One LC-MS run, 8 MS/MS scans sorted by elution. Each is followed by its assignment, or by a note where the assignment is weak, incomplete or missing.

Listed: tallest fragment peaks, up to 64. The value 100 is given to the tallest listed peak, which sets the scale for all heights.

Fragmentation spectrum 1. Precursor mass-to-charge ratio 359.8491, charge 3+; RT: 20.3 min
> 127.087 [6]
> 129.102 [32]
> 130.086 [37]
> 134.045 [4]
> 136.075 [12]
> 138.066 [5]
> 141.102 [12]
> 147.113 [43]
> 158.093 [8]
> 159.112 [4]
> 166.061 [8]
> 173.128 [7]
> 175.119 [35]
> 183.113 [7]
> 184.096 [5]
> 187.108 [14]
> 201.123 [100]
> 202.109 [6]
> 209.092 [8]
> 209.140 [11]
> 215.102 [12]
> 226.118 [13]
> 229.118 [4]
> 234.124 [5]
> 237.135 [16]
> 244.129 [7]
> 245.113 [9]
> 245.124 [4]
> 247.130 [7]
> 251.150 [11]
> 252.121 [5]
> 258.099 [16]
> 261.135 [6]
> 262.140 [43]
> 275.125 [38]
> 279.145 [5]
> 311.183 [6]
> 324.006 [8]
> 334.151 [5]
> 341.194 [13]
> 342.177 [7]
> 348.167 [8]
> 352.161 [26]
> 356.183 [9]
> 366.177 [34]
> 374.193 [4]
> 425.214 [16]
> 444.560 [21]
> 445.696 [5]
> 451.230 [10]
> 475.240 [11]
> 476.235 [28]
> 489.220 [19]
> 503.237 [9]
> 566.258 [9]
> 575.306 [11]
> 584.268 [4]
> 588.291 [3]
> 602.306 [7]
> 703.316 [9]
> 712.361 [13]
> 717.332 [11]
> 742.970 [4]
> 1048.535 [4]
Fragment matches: 147.113 (y1 +K), 262.140 (y2 +D), 476.235 (y4 +DV), 575.306 (y5 +V), 712.361 (y6 +H), 425.214 (y7++ +H), 229.118 (b2 +DL), 366.177 (b3 +H), 503.237 (b4 +H), 252.121 (b4++), 602.306 (b5 +V), 717.332 (b6 +D), 129.102 (y1-H2O), 130.086 (y1-NH3), 244.129 (y2-H2O), 245.113 (y2-NH3), 348.167 (b3-H2O), 201.123 (a2), 475.240 (a4), 187.108 (VD-CO internal), 209.140 (HV-CO internal), 215.102 (VD internal), 237.135 (HV internal), 247.130 (HH-CO internal), 251.150 (LH internal), 275.125 (HH internal), 352.161 (HVD internal), 374.193 (HHV internal), 451.230 (HVDV internal), 489.220 (HHVD internal)
Best match: DLHHVDVDK
Confidence in the match: confident
Elemental formula: C46H72N14O16; Bond coverage: 7 of 8; Source protein: Titin (TTN, Q8WZ42); Protein positions: 18342-18350

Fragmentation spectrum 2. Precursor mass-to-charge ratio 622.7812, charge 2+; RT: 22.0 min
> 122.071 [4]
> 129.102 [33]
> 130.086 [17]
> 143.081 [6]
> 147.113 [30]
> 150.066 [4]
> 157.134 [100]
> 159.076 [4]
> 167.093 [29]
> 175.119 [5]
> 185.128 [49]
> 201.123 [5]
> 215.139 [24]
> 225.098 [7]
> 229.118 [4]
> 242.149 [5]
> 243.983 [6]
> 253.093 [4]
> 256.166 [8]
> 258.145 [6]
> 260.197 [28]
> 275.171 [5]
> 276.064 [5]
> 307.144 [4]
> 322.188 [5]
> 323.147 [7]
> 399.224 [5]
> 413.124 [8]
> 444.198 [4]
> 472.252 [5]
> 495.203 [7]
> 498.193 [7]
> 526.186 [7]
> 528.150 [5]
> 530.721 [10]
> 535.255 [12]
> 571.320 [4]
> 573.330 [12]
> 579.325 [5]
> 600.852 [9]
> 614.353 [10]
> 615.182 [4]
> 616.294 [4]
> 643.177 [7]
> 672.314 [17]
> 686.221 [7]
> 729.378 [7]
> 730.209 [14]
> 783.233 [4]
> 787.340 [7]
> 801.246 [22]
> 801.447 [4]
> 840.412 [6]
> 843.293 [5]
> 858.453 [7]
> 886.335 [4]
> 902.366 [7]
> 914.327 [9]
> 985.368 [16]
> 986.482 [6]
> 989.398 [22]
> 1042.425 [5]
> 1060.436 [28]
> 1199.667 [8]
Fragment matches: 147.113 (y1 +K), 260.197 (y2 +L), 535.255 (y4 +C[Carbamidomethyl]N[Deamidated]), 672.314 (y5 +H), 787.340 (y6 +D), 902.366 (y7 +D), 989.398 (y8 +S), 495.203 (y8++), 1060.436 (y9 +A), 530.721 (y9++), 185.128 (b2 +AL), 256.166 (b3 +A), 985.368 (b9), 129.102 (y1-H2O), 130.086 (y1-NH3), 1042.425 (y9-H2O), 157.134 (a2), 159.076 (AS internal), 201.123 (N[Deamidated]L-CO internal), 225.098 (DH-CO internal), 229.118 (N[Deamidated]L internal), 253.093 (DH internal), 276.064 (C[Carbamidomethyl]N[Deamidated] internal), 413.124 (DHC[Carbamidomethyl] internal), 528.150 (DDHC[Carbamidomethyl] internal)
Best match: ALASDDHC[Carbamidomethyl]N[Deamidated]LK
Confidence in the match: confident
Elemental formula: C50H81N15O20S; Bond coverage: 8 of 10; Source protein: Myomesin-1 (MYOM1, P52179); Protein positions: 1612-1622

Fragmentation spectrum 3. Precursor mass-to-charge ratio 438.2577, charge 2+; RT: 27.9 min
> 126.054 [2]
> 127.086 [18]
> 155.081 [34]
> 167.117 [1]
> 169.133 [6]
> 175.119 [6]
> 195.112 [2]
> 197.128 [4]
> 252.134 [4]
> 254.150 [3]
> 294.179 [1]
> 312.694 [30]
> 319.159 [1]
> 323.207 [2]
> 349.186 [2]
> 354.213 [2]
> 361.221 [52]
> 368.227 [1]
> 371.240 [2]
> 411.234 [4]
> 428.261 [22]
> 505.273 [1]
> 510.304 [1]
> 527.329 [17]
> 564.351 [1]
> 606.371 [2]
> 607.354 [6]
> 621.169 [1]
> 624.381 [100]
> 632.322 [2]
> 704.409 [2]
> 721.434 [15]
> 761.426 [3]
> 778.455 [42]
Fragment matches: 175.119 (y1 +R), 371.240 (y3 +PV), 428.261 (y4 +G), 527.329 (y5 +V), 624.381 (y6 +P), 312.694 (y6++), 721.434 (y7 +P), 361.221 (y7++), 778.455 (y8 +G), 155.081 (b2 +PG), 252.134 (b3 +P), 349.186 (b4 +P), 505.273 (b6 +VG), 354.213 (y3-NH3), 411.234 (y4-NH3), 510.304 (y5-NH3), 607.354 (y6-NH3), 704.409 (y7-NH3), 761.426 (y8-NH3), 127.086 (a2), 167.117 (PP-CO internal), 169.133 (PV-CO internal), 195.112 (PP internal), 197.128 (PV internal), 254.150 (PVG internal), 294.179 (PPV internal)
Best match: PGPPVGPVR
Confidence in the match: confident
Elemental formula: C40H66N12O10; Bond coverage: 7 of 8; Source protein: Titin (TTN, Q8WZ42); Protein positions: 25332-25340

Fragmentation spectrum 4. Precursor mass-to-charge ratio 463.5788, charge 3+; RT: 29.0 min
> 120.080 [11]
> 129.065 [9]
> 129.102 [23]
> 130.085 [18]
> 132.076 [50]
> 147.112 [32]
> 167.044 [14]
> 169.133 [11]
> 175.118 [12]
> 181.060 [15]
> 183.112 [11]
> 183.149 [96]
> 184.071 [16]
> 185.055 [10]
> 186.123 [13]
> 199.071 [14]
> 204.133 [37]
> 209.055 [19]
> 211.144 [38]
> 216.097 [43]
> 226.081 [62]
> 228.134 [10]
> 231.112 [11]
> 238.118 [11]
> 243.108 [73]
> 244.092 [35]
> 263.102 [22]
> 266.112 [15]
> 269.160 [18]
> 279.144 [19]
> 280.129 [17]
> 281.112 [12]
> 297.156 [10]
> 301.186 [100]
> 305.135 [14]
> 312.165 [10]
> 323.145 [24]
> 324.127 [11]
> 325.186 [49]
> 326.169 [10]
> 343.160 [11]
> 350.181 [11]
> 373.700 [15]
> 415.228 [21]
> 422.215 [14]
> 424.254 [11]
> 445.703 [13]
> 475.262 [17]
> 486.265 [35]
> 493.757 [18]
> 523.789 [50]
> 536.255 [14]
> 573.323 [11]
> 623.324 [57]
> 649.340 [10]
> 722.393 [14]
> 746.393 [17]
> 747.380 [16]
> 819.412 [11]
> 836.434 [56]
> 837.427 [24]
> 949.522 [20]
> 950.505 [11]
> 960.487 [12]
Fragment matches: 147.112 (y1 +K), 204.133 (y2 +G), 301.186 (y3 +P), 415.228 (y4 +N), 486.265 (y5 +A), 623.324 (y6 +H), 312.165 (y6++), 722.393 (y7 +V), 836.434 (y8 +N), 949.522 (y9 +I), 475.262 (y9++), 523.789 (y10++ +P), 573.323 (y11++ +V), 244.092 (b2 +NQ[Deamidated]), 343.160 (b3 +V), 129.102 (y1-H2O), 130.085 (y1-NH3), 186.123 (y2-H2O), 819.412 (y8-NH3), 226.081 (b2-H2O), 216.097 (a2), 183.149 (PI-CO internal), 211.144 (PI internal), 228.134 (IN internal), 323.145 (HAN internal), 325.186 (PIN internal), 326.169 (Q[Deamidated]VP internal), 422.215 (NVHA internal), 424.254 (VPIN internal)
Best match: NQ[Deamidated]VPINVHANPGK
Confidence in the match: possible
Alternatives: N[Deamidated]QVPINVHANPGK - possible
Same sequence; the site is what is uncertain.
Source protein: Myomesin-1 (MYOM1, P52179); Protein positions: 313-325

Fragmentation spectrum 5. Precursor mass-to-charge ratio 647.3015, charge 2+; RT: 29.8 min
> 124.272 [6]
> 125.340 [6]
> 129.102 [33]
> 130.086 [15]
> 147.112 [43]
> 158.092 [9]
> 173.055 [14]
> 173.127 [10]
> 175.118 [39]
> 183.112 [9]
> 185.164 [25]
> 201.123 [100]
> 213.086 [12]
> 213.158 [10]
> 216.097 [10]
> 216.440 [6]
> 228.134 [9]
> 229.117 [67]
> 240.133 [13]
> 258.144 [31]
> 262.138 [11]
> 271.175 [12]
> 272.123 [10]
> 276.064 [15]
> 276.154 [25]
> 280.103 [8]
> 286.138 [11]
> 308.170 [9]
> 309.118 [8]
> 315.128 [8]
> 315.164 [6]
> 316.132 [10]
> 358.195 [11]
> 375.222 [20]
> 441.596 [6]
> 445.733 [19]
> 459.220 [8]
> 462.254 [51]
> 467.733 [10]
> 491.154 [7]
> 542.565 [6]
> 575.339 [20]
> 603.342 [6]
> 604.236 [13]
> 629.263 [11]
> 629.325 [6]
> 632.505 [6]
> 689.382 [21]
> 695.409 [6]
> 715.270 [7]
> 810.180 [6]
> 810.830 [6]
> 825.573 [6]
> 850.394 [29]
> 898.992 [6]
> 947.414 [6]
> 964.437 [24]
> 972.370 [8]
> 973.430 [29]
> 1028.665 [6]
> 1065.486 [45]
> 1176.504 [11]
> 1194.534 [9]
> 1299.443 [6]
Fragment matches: 147.112 (y1 +K), 276.154 (y2 +E), 375.222 (y3 +V), 462.254 (y4 +S), 575.339 (y5 +L), 850.394 (y7 +C[Carbamidomethyl]N[Deamidated]), 964.437 (y8 +N), 1065.486 (y9 +T), 1194.534 (y10 +E), 229.117 (b2 +VE), 604.236 (b5 +TNC[Carbamidomethyl]), 129.102 (y1-H2O), 130.086 (y1-NH3), 258.144 (y2-H2O), 358.195 (y3-NH3), 947.414 (y8-NH3), 201.123 (a2), 216.097 (TN internal), 276.064 (C[Carbamidomethyl]N[Deamidated] internal), 491.154 (TNC[Carbamidomethyl]N[Deamidated] internal)
Best match: VETNC[Carbamidomethyl]N[Deamidated]LSVEK
Confidence in the match: probable
Alternatives: VETN[Deamidated]C[Carbamidomethyl]NLSVEK - unlikely
Same sequence; the site is what is uncertain.
Elemental formula: C52H88N14O22S; Bond coverage: 10 of 10; Source protein: Titin (TTN, Q8WZ42); Protein positions: 2522-2532

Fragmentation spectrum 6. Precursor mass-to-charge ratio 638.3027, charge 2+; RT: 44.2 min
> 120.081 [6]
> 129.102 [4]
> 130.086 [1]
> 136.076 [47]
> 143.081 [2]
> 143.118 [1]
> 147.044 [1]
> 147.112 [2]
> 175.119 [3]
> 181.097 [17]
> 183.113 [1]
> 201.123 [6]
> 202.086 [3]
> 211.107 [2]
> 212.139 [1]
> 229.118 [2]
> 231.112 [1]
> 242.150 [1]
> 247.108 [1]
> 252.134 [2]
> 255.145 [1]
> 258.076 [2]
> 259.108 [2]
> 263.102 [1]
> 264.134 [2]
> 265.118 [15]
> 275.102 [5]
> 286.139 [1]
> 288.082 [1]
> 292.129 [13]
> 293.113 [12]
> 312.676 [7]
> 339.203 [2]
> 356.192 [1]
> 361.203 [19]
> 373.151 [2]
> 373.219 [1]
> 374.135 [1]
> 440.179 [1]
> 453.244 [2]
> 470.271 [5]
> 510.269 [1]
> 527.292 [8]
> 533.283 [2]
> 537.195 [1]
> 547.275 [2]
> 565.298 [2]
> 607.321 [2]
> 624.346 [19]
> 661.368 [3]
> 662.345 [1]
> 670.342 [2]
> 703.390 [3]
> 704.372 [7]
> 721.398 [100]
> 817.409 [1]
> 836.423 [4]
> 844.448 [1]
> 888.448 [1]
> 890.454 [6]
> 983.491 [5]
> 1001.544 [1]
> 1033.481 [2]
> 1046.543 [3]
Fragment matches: 175.119 (y1 +R), 373.219 (y3 +PT), 470.271 (y4 +P), 527.292 (y5 +G), 624.346 (y6 +P), 312.676 (y6++), 721.398 (y7 +P), 361.203 (y7++), 836.423 (y8 +D), 983.491 (y9 +F), 293.113 (b2 +YQ[Deamidated]), 440.179 (b3 +F), 356.192 (y3-NH3), 453.244 (y4-NH3), 510.269 (y5-NH3), 255.145 (y5-H2O++), 607.321 (y6-NH3), 703.390 (y7-H2O), 704.372 (y7-NH3), 275.102 (b2-H2O), 537.195 (b4-H2O), 265.118 (a2), 252.134 (PPG internal), 263.102 (FD internal), 120.081 (immonium F), 136.076 (immonium Y)
Best match: YQ[Deamidated]FDPPGPPTR
Confidence in the match: confident
Elemental formula: C59H82N14O18; Bond coverage: 8 of 10; Source protein: Titin (TTN, Q8WZ42); Protein positions: 14805-14815

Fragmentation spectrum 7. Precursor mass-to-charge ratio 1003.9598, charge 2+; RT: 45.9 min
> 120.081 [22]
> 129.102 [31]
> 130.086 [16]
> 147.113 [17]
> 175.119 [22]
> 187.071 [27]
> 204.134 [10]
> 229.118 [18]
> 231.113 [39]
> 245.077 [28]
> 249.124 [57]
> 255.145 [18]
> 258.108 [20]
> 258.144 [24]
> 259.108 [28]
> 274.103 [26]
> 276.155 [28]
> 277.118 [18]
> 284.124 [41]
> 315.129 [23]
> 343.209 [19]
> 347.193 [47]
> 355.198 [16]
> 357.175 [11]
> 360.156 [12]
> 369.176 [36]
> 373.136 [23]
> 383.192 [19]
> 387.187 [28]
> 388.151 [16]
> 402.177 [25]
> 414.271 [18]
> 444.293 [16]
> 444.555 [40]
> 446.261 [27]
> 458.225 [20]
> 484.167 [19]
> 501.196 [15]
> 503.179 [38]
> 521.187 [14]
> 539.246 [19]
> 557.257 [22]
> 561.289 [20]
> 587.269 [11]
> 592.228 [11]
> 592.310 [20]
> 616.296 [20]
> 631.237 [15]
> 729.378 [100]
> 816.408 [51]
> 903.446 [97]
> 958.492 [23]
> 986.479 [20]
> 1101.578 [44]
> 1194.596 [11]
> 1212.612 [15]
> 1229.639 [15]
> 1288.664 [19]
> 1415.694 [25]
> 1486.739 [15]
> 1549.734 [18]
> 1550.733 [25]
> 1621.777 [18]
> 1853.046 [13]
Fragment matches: 147.113 (y1 +K), 276.155 (y2 +E), 347.193 (y3 +A), 446.261 (y4 +V), 561.289 (y5 +D), 729.378 (y7 +PA), 816.408 (y8 +S), 903.446 (y9 +S), 1101.578 (y11 +VV), 1229.639 (y12 +Q), 1415.694 (y14 +GE), 1486.739 (y15 +A), 277.118 (b2 +EF), 521.187 (b4 +Q[Deamidated]D), 592.228 (b5 +A), 129.102 (y1-H2O), 130.086 (y1-NH3), 258.144 (y2-H2O), 1212.612 (y12-NH3), 259.108 (b2-H2O), 388.151 (b3-H2O), 503.179 (b4-H2O), 631.237 (b6-H2O), 249.124 (a2), 187.071 (DA internal), 245.077 (Q[Deamidated]D internal), 258.108 (EQ internal), 284.124 (PAD internal), 315.129 (GEQ internal), 357.175 (EQV internal), 373.136 (Q[Deamidated]DAG internal), 383.192 (PADV internal), 120.081 (immonium F)
Best match: EFQ[Deamidated]DAGEQVVSSPADVAEK
Confidence in the match: confident
Elemental formula: C85H131N21O35; Bond coverage: 13 of 18; Source protein: 3-hydroxyisobutyrate dehydrogenase, mitochondrial (HIBADH, P31937); Protein positions: 77-95

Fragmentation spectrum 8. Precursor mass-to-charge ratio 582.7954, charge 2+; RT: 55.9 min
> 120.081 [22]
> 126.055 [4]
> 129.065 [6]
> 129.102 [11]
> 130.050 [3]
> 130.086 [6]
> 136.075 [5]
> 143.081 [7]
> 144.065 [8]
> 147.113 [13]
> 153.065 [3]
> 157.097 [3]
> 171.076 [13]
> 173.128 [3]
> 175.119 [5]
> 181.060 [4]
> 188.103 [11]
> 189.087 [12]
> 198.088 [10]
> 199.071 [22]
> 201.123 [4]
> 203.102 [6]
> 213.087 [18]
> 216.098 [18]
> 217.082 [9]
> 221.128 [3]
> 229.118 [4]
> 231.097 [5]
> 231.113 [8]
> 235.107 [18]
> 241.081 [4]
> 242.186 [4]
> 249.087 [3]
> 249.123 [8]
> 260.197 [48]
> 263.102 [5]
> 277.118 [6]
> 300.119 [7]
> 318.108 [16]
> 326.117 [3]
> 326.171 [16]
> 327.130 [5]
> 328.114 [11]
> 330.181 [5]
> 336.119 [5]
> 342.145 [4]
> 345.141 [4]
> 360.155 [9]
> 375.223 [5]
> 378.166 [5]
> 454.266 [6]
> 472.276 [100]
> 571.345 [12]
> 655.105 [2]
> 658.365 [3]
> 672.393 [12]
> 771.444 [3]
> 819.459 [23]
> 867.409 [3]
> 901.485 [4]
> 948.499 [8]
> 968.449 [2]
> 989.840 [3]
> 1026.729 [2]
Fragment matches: 147.113 (y1 +K), 260.197 (y2 +L), 375.223 (y3 +D), 472.276 (y4 +P), 571.345 (y5 +V), 672.393 (y6 +T), 819.459 (y7 +F), 948.499 (y8 +E), 216.098 (b2 +NT), 345.141 (b3 +E), 129.102 (y1-H2O), 130.086 (y1-NH3), 242.186 (y2-H2O), 454.266 (y4-H2O), 198.088 (b2-H2O), 199.071 (b2-NH3), 327.130 (b3-H2O), 328.114 (b3-NH3), 188.103 (a2), 173.128 (TV-CO internal), 201.123 (TV internal), 203.102 (TE-CO internal), 213.087 (PD internal), 221.128 (FT-CO internal), 229.118 (DL internal), 231.097 (TE internal), 231.113 (FT-H2O internal), 249.123 (FT internal), 277.118 (EF internal), 326.171 (PDL internal), 360.155 (TEF-H2O internal), 378.166 (TEF internal), 120.081 (immonium F)
Best match: NTEFTVPDLK selected as M+1
Confidence in the match: probable
Elemental formula: C52H82N12O18; Bond coverage: 8 of 9; Source protein: Titin (TTN, Q8WZ42); Protein positions: 30326-30335

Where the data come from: The sample material stems from Homo sapiens. Conditions of this sample: clinical group: histologically normal; time: adult; material: heart; extract: basic reversed-phase peptide fractionation; method: basic reversed-phase fractionation, LTQ Orbitrap Elite; fraction: 01. Protease for the digest: trypsin. Fragmentation = HCD.